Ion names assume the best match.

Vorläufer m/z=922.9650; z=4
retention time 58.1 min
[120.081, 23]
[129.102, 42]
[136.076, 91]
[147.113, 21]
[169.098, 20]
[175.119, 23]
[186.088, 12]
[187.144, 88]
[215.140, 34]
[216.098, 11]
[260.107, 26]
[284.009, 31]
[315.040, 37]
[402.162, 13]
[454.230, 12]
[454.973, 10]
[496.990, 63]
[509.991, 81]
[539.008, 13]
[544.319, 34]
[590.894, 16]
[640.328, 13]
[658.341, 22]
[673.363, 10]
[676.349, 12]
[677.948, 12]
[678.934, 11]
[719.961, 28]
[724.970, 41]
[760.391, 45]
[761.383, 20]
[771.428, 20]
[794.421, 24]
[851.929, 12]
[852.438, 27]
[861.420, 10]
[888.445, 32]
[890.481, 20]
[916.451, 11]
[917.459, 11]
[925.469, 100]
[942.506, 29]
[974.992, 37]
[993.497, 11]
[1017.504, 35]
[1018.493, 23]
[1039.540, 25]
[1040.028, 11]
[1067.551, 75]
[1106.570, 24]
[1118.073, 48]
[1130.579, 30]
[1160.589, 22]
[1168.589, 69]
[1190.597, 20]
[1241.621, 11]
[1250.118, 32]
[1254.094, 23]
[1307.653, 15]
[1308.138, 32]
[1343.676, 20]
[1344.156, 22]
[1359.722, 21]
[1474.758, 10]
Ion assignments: 175.119 -> y1 | 544.319 -> y5 | 673.363 -> y6 | 760.391 -> y7 | 888.445 -> y8 | 1017.504 -> y9 | 1130.579 -> y10 | 1474.758 -> y13 | 794.421 -> y14++ | 851.929 -> y15++ | 925.469 -> y16++ | 974.992 -> y17++ | 1067.551 -> y19++ | 1118.073 -> y20++ | 1168.589 -> y21++ | 1250.118 -> y22++ | 1307.653 -> y23++ | 215.140 -> b2 | 676.349 -> b7 | 890.481 -> b9 | 1190.597 -> b12 | 916.451 -> y16-H2O++ | 1241.621 -> y22-NH3++ | 658.341 -> b7-H2O | 771.428 -> b8-H2O | 187.144 -> a2 | 186.088 -> NA internal | 216.098 -> TN internal | 402.162 -> TNAD internal | 120.081 -> immonium F | 136.076 -> immonium Y
ID: TLSSSSLLTNADYTTGQVFDLSEKLEQSEAQLGR
Probability correct: 99%
PTMs: none
Precursor error: +5.2 ppm
Explained intensity: 56%
Backbone bonds with an ion: 20 of 33
Protein: COP9 signalosome complex subunit 5 (COPS5, Q92905)
Position in protein: 249-282

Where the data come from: Organism of origin: Homo sapiens. For these spectra the fragmentation method was HCD.